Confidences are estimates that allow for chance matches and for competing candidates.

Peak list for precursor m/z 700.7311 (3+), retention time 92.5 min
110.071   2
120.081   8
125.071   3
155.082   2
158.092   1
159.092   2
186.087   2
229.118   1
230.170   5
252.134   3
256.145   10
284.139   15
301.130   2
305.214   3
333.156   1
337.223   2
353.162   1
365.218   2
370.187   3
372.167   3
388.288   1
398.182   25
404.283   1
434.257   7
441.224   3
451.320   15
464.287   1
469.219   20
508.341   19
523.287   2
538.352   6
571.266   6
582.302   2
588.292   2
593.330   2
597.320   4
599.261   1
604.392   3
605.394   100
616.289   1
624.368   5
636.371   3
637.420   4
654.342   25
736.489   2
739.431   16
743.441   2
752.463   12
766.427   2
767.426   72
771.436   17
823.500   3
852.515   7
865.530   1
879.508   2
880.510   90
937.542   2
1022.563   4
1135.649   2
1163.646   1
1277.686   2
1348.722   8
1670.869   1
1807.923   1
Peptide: [TMTpro]-Q[Deamidated]YGIIPWNAFPGK[TMTpro]
Confidence in the match: 99%
Modifications: a TMTpro tag on the N-terminus, deamidation on Q1 and a TMTpro tag on K13; Mass error: +0.7 ppm; Explained intensity: 83%; Protein: Neuronal membrane glycoprotein M6-b (Gpm6b, Q9JJK1); Location: 191-203; Organism: Rattus norvegicus; Observed mass: 2099.171 Da
Explained peaks:
110.071   2 <?>
120.081   8 <F immonium>
125.071   3 <?>
155.082   2 <internal PG>
158.092   1 <internal NA-CO>
159.092   2 <W immonium>
186.087   2 <internal NA>
229.118   1 <?>
230.170   5 <?>
252.134   3 <?>
256.145   10 <internal PW-CO>
284.139   15 <internal PW>
301.130   2 <internal WN>
305.214   3 <whole tag>
333.156   1 <internal NAF>
337.223   2 <?>
353.162   1 <?>
365.218   2 <?>
370.187   3 <?>
372.167   3 <internal WNA>
388.288   1 <?>
398.182   25 <internal PWN>
404.283   1 <?>
434.257   7 <b1>
441.224   3 <?>
451.320   15 <y1>
464.287   1 <?>
469.219   20 <internal PWNA>
508.341   19 <y2>
523.287   2 <?>
538.352   6 <?>
571.266   6 <?>
582.302   2 <?>
588.292   2 <?>
593.330   2 <?>
597.320   4 <b2>
599.261   1 <?>
604.392   3 <?>
605.394   100 <y3>
616.289   1 <internal PWNAF>
624.368   5 <?>
636.371   3 <?>
637.420   4 <?>
654.342   25 <b3>
736.489   2 <?>
739.431   16 <a4>
743.441   2 <?>
752.463   12 <y4>
766.427   2 <?>
767.426   72 <b4>
771.436   17 <?>
823.500   3 <y5>
852.515   7 <a5>
865.530   1 <?>
879.508   2 <?>
880.510   90 <b5>
937.542   2 <y6>
1022.563   4 <?>
1135.649   2 <a7>
1163.646   1 <b7>
1277.686   2 <b8>
1348.722   8 <b9>
1670.869   1 <?>
1807.923   1 <?>

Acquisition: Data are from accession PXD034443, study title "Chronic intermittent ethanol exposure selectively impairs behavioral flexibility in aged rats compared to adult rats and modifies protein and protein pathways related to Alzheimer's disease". Taxon: Rattus norvegicus. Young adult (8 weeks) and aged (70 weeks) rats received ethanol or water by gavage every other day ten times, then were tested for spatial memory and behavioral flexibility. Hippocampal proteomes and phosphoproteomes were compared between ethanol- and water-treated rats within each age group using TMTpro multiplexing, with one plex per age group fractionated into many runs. Protein digestion was performed with trypsin. MS used: Q Exactive HF.